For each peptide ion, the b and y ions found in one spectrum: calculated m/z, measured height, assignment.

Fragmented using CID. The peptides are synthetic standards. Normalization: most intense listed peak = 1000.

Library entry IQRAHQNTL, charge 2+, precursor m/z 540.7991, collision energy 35
475.251;1000 "y4"
424.728;810 "b7^2"
606.347;700 "b5"
734.406;380 "b6"
484.257;260 "y8^2"
469.288;220 "b4"
612.310;160 "y5"
398.251;140 "b3"
839.448;120 "y7"
367.706;110 "b6^2"
683.347;90 "y6"
347.193;70 "y3"
848.449;70 "b7"
233.150;50 "y2"
242.150;40 "b2"
420.228;30 "y7^2"
967.507;10 "y8"

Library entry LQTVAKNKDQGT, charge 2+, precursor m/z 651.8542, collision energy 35
861.442;1000 "y8"
531.283;938 "y10^2"
1061.559;938 "y10"
595.312;688 "y11^2"
790.405;688 "y7"
563.814;625 "b10^2"
960.511;625 "y9"
998.563;625 "b9"
499.785;500 "b9^2"
242.150;375 "b2"
305.146;312 "y3"
513.303;312 "b5"
592.325;312 "b11^2"
343.198;250 "b3"
883.536;250 "b8"
662.310;188 "y6"
395.706;125 "y7^2"
480.759;125 "y9^2"
431.225;62 "y8^2"
548.267;62 "y5"
641.398;62 "b6"

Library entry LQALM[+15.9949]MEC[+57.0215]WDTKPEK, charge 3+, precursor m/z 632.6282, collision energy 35
827.867;1000 "y13^2"
792.349;120 "y12^2"
891.897;80 "y14^2"
242.150;70 "b2"
735.807;50 "y11^2"
313.187;20 "b3"
662.289;20 "y10^2"
833.390;20 "b7"
532.247;10 "y8^2"
596.769;10 "y9^2"

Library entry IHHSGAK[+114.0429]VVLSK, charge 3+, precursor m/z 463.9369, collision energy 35
458.285;1000 "y8^2"
638.860;971 "y11^2"
423.222;456 "b7^2"
570.330;412 "y10^2"
545.366;294 "y5"
522.291;250 "b9^2"
578.833;221 "b10^2"
251.150;206 "b2"
347.229;191 "y3"
501.801;191 "y9^2"
234.145;176 "y2"
603.300;176 "b6"
394.255;162 "y6^2"
472.757;132 "b8^2"
622.349;103 "b11^2"
388.209;88 "b3"
429.774;88 "y7^2"
475.241;44 "b4"
532.263;44 "b5"
147.113;29 "y1"
223.652;29 "y4^2"
302.154;15 "b6^2"
787.504;15 "y6"

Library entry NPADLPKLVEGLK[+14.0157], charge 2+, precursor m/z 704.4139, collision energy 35
647.392;1000 "y12^2"
897.577;960 "y8"
672.429;330 "y6"
1125.688;310 "y10"
1010.661;270 "y9"
398.167;210 "b4"
598.866;200 "y11^2"
736.399;160 "b7"
511.251;130 "b5"
331.234;110 "y3"
1077.594;110 "b10"
460.277;90 "y4"
1196.725;80 "y11"
563.348;70 "y10^2"
368.703;60 "b7^2"
559.345;60 "y5"
505.834;50 "y9^2"
449.292;40 "y8^2"
800.524;40 "y7"
948.551;40 "b9"
212.103;30 "b2"
283.140;30 "b3"
608.304;30 "b6"
1247.699;30 "b12"
400.766;20 "y7^2"
849.483;20 "b8"
624.353;10 "b12^2"
1134.615;10 "b11"